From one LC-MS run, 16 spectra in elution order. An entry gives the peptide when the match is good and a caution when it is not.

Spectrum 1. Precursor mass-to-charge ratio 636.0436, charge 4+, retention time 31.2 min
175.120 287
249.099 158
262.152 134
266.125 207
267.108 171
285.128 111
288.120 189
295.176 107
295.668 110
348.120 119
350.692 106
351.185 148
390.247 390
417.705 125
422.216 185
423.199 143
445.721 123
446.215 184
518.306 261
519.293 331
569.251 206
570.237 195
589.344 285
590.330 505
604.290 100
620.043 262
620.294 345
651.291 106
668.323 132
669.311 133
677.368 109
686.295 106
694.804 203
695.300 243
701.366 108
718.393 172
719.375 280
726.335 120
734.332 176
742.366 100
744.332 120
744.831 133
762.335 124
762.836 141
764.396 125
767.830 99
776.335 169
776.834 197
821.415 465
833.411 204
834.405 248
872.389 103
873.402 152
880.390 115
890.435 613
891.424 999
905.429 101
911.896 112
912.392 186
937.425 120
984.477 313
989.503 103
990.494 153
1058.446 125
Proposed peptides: {"HQLQS(+79.97)ADSSRHSGTGHGQASSAVR": "very low, 25%", "HQLQSADS(+79.97)SRHSGTGHGQASSAVR": "very low, 10%", "HQLQSADSSRHS(+79.97)GTGHGQASSAVR": "very low, 10%", "HQLQSADSS(+79.97)RHSGTGHGQASSAVR": "very low, 5%"}
Labelled peaks, taking the likeliest candidate: 590.330 is y6, 519.293 is y5, 175.120 is y1, 266.125 is b2, 912.392 is b17^2, 718.393 is y7, 249.099 is b2-NH3, 351.185 is y7-NH3^2, 295.668 is y6^2, 701.366 is y7-NH3, 350.692 is y7-H2O^2, 651.291 is b18^3

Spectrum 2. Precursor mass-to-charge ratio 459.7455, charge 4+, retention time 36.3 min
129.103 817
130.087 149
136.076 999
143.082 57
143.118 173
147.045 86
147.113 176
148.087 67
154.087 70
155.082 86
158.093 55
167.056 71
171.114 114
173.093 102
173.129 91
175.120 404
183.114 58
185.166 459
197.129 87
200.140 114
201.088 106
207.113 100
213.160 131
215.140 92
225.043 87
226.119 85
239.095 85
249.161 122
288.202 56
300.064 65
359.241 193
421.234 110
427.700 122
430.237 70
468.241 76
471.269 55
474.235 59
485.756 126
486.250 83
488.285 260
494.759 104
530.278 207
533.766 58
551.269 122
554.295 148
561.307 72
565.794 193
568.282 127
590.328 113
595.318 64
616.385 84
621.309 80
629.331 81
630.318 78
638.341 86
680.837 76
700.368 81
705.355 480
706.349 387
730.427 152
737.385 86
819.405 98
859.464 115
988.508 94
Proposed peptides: {"YAKLTEAAEQ(+0.98)NKEAIR": "fairly high, 95%"}
Labelled peaks: 136.076 is immonium Y, 175.120 is y1, 488.285 is y4, 530.278 is y9^2, 359.241 is y3, 565.794 is y10^2, 730.427 is y6, 485.756 is y8-H2O^2, 859.464 is y7, 421.234 is y7-H2O^2, 494.759 is y8^2, 207.113 is a2, 988.508 is y8, 737.385 is y13^2, 616.385 is y5, 486.250 is y8-NH3^2, 621.309 is y11-H2O^2, 630.318 is y11^2, 680.837 is y12^2, 430.237 is y7^2, 288.202 is y2, 158.093 is y1-NH3

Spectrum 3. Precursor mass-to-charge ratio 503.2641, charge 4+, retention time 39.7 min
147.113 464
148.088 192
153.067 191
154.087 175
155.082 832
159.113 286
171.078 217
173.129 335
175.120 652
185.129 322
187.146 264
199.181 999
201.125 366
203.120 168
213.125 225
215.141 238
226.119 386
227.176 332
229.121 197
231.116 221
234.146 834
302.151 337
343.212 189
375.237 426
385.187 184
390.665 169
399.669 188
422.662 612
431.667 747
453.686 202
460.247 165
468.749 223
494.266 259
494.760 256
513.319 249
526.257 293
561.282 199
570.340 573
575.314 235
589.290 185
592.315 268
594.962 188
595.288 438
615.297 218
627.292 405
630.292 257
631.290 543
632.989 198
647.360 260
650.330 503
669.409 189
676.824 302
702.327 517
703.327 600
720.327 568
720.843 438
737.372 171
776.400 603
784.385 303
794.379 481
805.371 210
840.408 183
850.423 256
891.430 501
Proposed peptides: {"LLTNKSVSDDSEKNMISK as its M+1 isotope": "high, 99%"}
Labelled peaks: 199.181 is a2, 234.146 is y2, 720.327 is y13^2, 147.113 is y1, 627.292 is y11^2, 227.176 is b2, 784.385 is y14^2, 676.824 is y12^2, 526.257 is y9^2, 592.315 is y5, 468.749 is y8^2, 561.282 is y15^3, 594.962 is y16^3

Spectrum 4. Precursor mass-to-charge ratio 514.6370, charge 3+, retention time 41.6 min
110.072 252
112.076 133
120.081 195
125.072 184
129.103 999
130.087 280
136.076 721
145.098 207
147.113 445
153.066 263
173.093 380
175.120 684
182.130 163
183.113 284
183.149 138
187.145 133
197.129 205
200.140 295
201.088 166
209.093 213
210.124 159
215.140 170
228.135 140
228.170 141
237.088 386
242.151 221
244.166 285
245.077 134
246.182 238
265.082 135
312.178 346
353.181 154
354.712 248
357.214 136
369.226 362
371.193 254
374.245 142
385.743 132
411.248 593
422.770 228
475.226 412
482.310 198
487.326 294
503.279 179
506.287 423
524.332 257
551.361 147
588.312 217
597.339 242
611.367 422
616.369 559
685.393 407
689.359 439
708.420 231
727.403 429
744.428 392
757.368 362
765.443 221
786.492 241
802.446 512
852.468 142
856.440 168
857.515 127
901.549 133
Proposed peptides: unidentified

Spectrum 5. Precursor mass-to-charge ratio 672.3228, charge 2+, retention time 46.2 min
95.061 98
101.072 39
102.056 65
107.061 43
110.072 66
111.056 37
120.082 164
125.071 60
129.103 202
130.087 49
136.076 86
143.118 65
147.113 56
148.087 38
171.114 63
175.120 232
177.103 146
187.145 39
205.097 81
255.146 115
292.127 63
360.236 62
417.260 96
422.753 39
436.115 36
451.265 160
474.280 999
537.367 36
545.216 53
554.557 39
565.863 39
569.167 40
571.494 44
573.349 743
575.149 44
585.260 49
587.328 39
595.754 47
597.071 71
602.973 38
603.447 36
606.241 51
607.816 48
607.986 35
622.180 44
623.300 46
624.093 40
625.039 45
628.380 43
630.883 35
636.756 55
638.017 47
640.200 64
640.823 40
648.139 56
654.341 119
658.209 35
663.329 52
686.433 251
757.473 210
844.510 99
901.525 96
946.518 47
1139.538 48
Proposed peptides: {"GFSC(+47.98)GSAIVGGGKR": "fairly high, 90%"}
Labelled peaks: 474.280 is y5, 573.349 is y6, 686.433 is y7, 175.120 is y1, 757.473 is y8, 120.082 is immonium F, 451.265 is y10^2, 177.103 is a2, 844.510 is y9, 901.525 is y10, 417.260 is y4, 205.097 is b2, 640.200 is b7-H2O, 292.127 is b3, 360.236 is y3, 663.329 is precursor-H2O^2, 585.260 is b13^2, 1139.538 is y12, 569.167 is b6-H2O, 422.753 is y9^2, 658.209 is b7

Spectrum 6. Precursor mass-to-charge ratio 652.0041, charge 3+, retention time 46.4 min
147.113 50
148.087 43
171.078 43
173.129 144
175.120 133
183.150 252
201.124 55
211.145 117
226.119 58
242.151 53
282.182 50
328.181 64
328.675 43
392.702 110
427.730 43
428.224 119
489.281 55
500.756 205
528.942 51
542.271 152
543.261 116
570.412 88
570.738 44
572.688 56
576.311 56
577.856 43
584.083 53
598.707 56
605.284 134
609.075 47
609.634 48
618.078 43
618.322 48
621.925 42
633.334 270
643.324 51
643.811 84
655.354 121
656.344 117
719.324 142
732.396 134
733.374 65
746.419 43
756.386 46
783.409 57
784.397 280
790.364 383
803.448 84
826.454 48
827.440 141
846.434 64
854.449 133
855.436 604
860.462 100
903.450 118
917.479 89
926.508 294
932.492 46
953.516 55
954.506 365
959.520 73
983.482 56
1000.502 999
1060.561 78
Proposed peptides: {"RQEQIQ(+0.98)AVPIANC(+57.02)QAAR": "fairly high, 95%"}
Labelled peaks: 1000.502 is y9, 855.436 is b7, 790.364 is y7, 954.506 is b8, 926.508 is a8, 784.397 is b6, 183.150 is internal-PI-CO, 500.756 is y9^2, 542.271 is b4, 719.324 is y6, 827.440 is a7, 605.284 is y5, 175.120 is y1, 655.354 is b5, 428.224 is b7^2, 903.450 is y8, 211.145 is internal-PI, 392.702 is b6^2, 328.181 is b5^2, 983.482 is y9-NH3, 242.151 is internal-QI, 282.182 is internal-PIA

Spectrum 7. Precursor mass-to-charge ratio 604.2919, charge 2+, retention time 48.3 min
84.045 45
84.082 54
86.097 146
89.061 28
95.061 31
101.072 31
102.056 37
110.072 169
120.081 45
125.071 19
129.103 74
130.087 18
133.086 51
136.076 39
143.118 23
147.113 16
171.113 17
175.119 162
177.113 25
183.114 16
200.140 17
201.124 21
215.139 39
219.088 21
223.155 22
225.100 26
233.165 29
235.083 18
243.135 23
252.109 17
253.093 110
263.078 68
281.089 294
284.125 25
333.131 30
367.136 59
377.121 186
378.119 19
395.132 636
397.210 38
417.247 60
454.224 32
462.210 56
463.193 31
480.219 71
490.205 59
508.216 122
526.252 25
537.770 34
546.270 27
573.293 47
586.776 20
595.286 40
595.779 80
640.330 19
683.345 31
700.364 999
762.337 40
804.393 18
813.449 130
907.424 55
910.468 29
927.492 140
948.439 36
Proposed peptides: {"(+27.99)-DHNIPGELER": "medium, 75%"}
Labelled peaks: 700.364 is y6, 395.132 is b3, 281.089 is b2, 377.121 is b3-H2O, 110.072 is immonium H, 175.119 is y1, 86.097 is immonium L/I, 927.492 is y8, 813.449 is y7, 508.216 is b4, 253.093 is a2, 595.779 is precursor-NH3^2, 480.219 is a4, 263.078 is b2-H2O, 417.247 is y3, 490.205 is b4-H2O, 367.136 is a3, 84.045 is immonium E-H2O, 595.286 is precursor-H2O^2, 215.139 is internal-EL-CO, 397.210 is internal-IPGE, 102.056 is immonium E, 910.468 is y8-NH3, 284.125 is internal-PGE, 526.252 is internal-PGELE, 243.135 is internal-EL, 252.109 is internal-HN

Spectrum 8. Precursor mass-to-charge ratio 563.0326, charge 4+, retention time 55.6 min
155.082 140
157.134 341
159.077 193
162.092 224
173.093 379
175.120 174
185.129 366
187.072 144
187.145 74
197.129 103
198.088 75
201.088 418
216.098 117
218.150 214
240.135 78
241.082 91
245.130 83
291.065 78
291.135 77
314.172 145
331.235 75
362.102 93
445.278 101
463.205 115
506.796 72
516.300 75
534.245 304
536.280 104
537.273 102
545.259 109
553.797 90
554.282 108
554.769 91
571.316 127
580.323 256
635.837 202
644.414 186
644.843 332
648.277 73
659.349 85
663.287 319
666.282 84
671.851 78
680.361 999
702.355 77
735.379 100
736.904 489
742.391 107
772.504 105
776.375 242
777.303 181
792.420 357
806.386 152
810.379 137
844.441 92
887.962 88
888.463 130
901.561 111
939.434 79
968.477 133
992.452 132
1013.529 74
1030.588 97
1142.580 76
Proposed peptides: {"IAEC(+57.02)SSQ(+0.98)LAEEEEKAKNLAK": "medium, 75%", "IAEC(+57.02)SSQLAEEEEKAKNLAK as its M+1 isotope": "very low, 20%"}
Labelled peaks, taking the likeliest candidate: 680.361 is y12^2, 736.904 is y13^2, 201.088 is internal-AE, 173.093 is internal-AE-CO, 185.129 is b2, 792.420 is y14-H2O^2, 157.134 is a2, 644.843 is y11^2, 580.323 is y10^2, 218.150 is y2, 635.837 is y11-H2O^2, 644.414 is y6, 777.303 is b7, 314.172 is b3, 968.477 is y17^2, 888.463 is y16^2, 571.316 is y10-H2O^2, 901.561 is y8, 772.504 is y7, 445.278 is y4, 1030.588 is y9, 671.851 is y12-NH3^2, 331.235 is y3, 648.277 is b6, 506.796 is y9-H2O^2

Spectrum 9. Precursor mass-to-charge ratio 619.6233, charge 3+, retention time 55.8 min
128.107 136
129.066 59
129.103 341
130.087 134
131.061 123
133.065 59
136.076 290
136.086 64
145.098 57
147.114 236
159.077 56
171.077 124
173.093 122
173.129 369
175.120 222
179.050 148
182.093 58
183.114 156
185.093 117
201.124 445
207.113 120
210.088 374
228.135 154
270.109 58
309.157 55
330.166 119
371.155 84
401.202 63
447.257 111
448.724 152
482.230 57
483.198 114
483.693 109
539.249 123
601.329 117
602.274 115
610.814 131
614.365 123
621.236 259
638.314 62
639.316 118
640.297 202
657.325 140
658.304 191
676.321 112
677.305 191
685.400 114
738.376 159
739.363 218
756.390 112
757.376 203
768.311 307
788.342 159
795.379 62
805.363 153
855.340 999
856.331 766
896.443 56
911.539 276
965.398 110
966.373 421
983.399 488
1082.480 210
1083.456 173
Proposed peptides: {"VTQ(+0.98)GTTSVVQSFNRGDC(+57.02)": "fairly high, 90%", "VTQGTTSVVQSFNRGDC(+57.02) as its M+1 isotope": "very low, 5%"}
Labelled peaks, taking the likeliest candidate: 855.340 is y7, 983.399 is y8, 201.124 is b2, 966.373 is y8-NH3, 173.129 is a2, 768.311 is y6, 621.236 is y5, 1082.480 is y9, 757.376 is b8-H2O, 658.304 is b7-H2O, 183.114 is b2-H2O, 228.135 is internal-VQ, 179.050 is y1, 330.166 is b3, 483.198 is y8-H2O^2, 676.321 is b7, 965.398 is y8-H2O, 483.693 is y8-NH3^2, 159.077 is internal-GT

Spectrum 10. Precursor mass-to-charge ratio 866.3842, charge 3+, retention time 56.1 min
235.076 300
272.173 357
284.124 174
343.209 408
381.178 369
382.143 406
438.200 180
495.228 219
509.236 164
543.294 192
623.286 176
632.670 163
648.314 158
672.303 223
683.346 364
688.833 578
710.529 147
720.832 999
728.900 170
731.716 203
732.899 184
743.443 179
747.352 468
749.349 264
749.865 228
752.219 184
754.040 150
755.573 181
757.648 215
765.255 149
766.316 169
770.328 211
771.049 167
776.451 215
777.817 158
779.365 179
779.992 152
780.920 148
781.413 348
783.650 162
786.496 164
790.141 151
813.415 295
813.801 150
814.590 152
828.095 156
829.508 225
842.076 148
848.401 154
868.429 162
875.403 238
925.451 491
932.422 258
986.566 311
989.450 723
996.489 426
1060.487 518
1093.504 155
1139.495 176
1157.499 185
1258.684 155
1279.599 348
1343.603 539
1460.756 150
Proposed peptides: {"SMFLQM(+31.99)GTTAGPPGEAGGGAGM(+15.99)AEAPR": "very low, 30%", "SM(+31.99)FLQMGTTAGPPGEAGGGAGM(+15.99)AEAPR": "very low, 10%"}
Labelled peaks, taking the likeliest candidate: 720.832 is y16^2, 989.450 is y11, 688.833 is y16-CH4SO^2, 1343.603 is y15, 1060.487 is y12, 925.451 is y11-CH4SO, 747.352 is y7, 996.489 is y12-CH4SO, 343.209 is y3, 381.178 is internal-PPGE, 683.346 is y7-CH4SO, 272.173 is y2, 1279.599 is y15-CH4SO, 749.349 is y17^2, 932.422 is y10, 875.403 is y9, 672.303 is y15^2, 495.228 is y11^2, 770.328 is b6, 543.294 is y5, 1157.499 is b11, 438.200 is y9^2, 1139.495 is b11-H2O, 284.124 is internal-PGE, 509.236 is internal-PPGEAG, 868.429 is y10-CH4SO

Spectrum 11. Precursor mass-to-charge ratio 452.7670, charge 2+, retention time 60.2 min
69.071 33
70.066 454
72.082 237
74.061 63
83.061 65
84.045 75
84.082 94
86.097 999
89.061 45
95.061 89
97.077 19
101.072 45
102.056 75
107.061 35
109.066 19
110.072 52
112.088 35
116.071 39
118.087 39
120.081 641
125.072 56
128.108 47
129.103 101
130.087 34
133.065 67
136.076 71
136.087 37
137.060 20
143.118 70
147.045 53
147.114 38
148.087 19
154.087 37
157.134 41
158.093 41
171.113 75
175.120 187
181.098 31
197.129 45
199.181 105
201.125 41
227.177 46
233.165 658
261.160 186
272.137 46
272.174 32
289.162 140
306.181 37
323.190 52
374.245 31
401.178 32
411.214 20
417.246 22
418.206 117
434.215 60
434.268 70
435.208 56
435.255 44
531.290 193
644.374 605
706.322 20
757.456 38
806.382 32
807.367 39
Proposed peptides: {"FILIQ(+0.98)NR": "high, 99%"}
Labelled peaks: 86.097 is immonium L/I, 233.165 is a2, 120.081 is immonium F, 644.374 is y5, 531.290 is y4, 175.120 is y1, 261.160 is b2, 289.162 is y2, 418.206 is y3, 199.181 is internal-IL-CO, 272.137 is y2-NH3, 227.177 is internal-IL, 158.093 is y1-NH3, 757.456 is y6, 112.088 is immonium R-NH3, 401.178 is y3-NH3, 374.245 is b3

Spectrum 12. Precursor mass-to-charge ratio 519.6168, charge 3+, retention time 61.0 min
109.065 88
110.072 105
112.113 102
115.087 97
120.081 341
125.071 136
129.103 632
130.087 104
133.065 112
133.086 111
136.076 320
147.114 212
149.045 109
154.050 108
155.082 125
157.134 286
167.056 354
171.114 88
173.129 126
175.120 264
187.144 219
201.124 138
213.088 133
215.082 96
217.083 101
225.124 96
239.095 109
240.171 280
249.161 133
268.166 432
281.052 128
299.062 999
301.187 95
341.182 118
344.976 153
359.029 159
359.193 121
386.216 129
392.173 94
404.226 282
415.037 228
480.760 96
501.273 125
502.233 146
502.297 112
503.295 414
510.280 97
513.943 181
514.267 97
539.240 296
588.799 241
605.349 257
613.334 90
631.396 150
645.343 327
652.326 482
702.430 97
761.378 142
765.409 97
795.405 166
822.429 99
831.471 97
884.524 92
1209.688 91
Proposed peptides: {"(+26.02)-LQLSEEEAKVATGR": "fairly high, 85%"}
Labelled peaks: 268.166 is b2, 503.295 is y5, 645.343 is y12^2, 404.226 is y4, 240.171 is a2, 175.120 is y1, 588.799 is y11^2, 513.943 is precursor-NH3^3, 631.396 is y6, 386.216 is y4-H2O, 112.113 is a1, 702.430 is y7, 831.471 is y8, 480.760 is y9^2

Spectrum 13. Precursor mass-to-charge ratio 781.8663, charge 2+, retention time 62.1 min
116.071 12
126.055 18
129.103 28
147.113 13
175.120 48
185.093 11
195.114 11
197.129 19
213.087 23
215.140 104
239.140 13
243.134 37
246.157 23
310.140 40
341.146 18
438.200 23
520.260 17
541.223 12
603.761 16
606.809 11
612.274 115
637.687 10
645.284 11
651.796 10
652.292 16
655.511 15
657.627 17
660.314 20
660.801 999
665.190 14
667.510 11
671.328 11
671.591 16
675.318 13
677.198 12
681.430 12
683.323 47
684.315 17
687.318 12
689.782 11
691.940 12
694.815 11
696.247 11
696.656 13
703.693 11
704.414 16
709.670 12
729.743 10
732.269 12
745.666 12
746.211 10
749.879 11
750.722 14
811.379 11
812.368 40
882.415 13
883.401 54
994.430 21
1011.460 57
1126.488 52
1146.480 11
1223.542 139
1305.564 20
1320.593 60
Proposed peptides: no confident match

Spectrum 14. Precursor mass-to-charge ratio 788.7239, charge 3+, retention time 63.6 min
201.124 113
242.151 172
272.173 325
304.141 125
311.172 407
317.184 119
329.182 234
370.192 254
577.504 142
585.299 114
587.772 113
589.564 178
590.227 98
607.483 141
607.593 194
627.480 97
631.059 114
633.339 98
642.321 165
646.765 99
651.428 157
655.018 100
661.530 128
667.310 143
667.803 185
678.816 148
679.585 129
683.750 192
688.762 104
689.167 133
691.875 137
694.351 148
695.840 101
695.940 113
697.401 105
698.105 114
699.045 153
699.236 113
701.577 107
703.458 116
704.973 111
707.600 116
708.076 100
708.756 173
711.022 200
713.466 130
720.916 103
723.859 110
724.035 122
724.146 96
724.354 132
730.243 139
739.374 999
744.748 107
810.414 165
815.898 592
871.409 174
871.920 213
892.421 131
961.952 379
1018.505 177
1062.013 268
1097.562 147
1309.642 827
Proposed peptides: {"GALSLYQ(+0.98)PSHPDSSLAPGPSEPR": "high, 98%"}
Labelled peaks: 739.374 is y7, 1309.642 is y13, 815.898 is y16^2, 311.172 is b4-H2O, 961.952 is y18^2, 272.173 is y2, 1062.013 is y20^2, 370.192 is y7^2, 329.182 is b4, 871.409 is y17-H2O^2, 242.151 is b3, 642.321 is y6, 810.414 is y8, 1097.562 is y11, 585.299 is y5, 201.124 is internal-LS, 723.859 is y14^2

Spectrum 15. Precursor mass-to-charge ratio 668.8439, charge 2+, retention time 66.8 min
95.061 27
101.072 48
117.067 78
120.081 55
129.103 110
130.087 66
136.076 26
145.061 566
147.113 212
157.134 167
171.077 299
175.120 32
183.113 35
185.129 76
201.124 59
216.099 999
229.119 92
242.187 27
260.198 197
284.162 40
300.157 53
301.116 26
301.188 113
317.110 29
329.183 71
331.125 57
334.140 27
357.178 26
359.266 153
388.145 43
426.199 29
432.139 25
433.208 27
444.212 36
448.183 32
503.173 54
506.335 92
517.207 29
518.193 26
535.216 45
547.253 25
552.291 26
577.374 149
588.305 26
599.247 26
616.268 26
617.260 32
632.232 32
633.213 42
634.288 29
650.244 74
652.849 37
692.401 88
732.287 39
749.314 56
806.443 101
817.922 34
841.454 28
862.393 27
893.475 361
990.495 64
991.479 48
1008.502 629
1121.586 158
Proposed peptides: {"SGALN(+0.98)SNDAFVLK": "high, 99%"}
Labelled peaks: 216.099 is b3, 1008.502 is y9, 145.061 is b2, 893.475 is y8, 147.113 is y1, 260.198 is y2, 157.134 is internal-AL-CO, 1121.586 is y10, 359.266 is y3, 577.374 is y5, 301.188 is a4, 129.103 is y1-H2O, 806.443 is y7, 229.119 is internal-LN(+0.98), 506.335 is y4, 692.401 is y6, 117.067 is a2, 185.129 is internal-AL, 329.183 is b4, 130.087 is y1-NH3, 990.495 is y9-H2O, 201.124 is internal-LN(+0.98)-CO, 120.081 is immonium F, 300.157 is internal-ALN(+0.98), 991.479 is y9-NH3, 388.145 is internal-SNDA, 444.212 is b5, 448.183 is internal-NDAF, 317.110 is internal-N(+0.98)SN, 426.199 is b5-H2O, 334.140 is internal-DAF, 242.187 is y2-H2O, 433.208 is internal-DAFV, 301.116 is internal-NDA, 552.291 is y10-H2O^2, 588.305 is y11-NH3^2, 357.178 is internal-GALN(+0.98), 432.139 is internal-N(+0.98)SND

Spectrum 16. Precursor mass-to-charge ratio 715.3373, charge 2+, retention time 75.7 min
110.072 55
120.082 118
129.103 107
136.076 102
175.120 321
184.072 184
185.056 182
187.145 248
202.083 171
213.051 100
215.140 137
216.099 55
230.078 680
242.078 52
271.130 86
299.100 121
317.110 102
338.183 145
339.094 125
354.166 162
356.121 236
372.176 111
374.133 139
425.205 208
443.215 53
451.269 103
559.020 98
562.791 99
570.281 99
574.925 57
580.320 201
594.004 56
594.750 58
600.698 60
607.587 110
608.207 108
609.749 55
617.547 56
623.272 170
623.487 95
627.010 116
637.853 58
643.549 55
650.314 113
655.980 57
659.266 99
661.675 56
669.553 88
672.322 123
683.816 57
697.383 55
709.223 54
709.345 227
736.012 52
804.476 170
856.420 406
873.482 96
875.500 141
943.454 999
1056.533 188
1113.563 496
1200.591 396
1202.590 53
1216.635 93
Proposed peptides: {"N(+0.98)NSGLSFEELYR": "medium, 75%", "NN(+0.98)SGLSFEELYR": "very low, 20%"}
Labelled peaks, taking the likeliest candidate: 943.454 is y7, 230.078 is b2, 1113.563 is y9, 856.420 is y6, 1200.591 is y10, 175.120 is y1, 356.121 is b4-H2O, 709.345 is y5, 1056.533 is y8, 202.083 is a2, 354.166 is internal-EEL-H2O, 338.183 is y2, 374.133 is b4, 299.100 is b3-H2O, 120.082 is immonium F, 372.176 is internal-EEL, 451.269 is y3, 317.110 is b3, 136.076 is immonium Y, 213.051 is b2-NH3

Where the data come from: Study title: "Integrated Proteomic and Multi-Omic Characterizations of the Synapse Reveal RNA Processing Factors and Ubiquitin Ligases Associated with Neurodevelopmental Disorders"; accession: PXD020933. Organisms in this study: Homo sapiens and Mus musculus. Sample details: material: cortex; genotype: wild type; treatment: immunoprecipitation with anti-CUL3; time: adult; extract: immunoprecipitate. Digestion was done with trypsin. MS instrument: Q Exactive | fragmentation: HCD.